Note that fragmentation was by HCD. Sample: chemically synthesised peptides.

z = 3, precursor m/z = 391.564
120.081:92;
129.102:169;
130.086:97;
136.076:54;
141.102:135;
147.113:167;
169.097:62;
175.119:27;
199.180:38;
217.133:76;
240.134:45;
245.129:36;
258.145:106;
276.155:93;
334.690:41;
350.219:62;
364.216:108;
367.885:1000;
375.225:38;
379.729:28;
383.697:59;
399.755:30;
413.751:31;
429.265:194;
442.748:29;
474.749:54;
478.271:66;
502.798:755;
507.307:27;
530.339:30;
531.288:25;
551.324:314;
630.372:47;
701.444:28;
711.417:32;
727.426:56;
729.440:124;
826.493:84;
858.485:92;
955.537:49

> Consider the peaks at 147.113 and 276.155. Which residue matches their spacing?
The gap equals 129.042 and corresponds to glutamate (E), which has a residue mass of 129.043.

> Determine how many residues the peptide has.
Number of residues: 10.

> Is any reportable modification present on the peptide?
No, there is none to report.

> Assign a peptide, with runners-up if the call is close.
  APFVRNLVEK (99%)

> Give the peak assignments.
y9^3: 367.885
y8^2: 502.798
y9^2: 551.324
y7^2: 429.265
y1-18: 129.102
y1: 147.113
a2: 141.102
y2-18: 258.145
y1-17: 130.086
y2: 276.155
imm. F: 120.081
int PF-28: 217.133
b2: 169.097
int PFVRNL: 727.426
y3: 375.225
int PF: 245.129
y6^2: 379.729